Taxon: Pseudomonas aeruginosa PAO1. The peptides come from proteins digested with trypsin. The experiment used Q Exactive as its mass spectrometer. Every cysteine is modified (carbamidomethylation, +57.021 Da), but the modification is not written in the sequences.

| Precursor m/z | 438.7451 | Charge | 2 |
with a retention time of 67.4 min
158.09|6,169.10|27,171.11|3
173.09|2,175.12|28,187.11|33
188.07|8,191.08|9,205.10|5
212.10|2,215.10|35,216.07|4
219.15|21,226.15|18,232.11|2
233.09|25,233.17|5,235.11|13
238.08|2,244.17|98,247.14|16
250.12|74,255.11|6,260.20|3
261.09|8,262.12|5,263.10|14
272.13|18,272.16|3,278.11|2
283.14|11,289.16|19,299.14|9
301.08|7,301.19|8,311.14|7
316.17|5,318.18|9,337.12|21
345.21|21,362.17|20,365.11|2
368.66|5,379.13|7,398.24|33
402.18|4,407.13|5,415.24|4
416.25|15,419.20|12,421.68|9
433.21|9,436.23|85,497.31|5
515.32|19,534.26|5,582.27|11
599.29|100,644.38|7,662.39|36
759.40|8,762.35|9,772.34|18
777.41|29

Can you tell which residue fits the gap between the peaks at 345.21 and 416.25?
Delta = 71.04; match: alanine (A) (residue mass 71.04).

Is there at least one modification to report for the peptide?
No modification to report.

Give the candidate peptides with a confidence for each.
1. VDFVATPK (confidence 0.99)

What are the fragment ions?
a2 187.11
b2 215.10
y2-H2O 226.15
y2 244.17
internal-VAT 272.16
internal-FVA 318.18
y3 345.21
b3 362.17
y4-H2O 398.24
y4 416.25
internal-DFVA 433.21
y5-H2O 497.31
y5 515.32
y6-H2O 644.38
y6 662.39
y7-H2O 759.40
y7 777.41

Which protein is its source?
Inactive transglutaminase fused to 7 transmembrane helices (PA1767, Q9I2X2), residues 49 to 56.

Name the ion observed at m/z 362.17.
The ion b3 accounts for m/z 362.17: the first 3 residues (VDF), charge 1+.

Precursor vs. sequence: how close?
Against the calculated m/z of 438.7449, the error is +0.4 ppm.

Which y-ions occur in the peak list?
y2, y3, y4, y5, y6 and y7.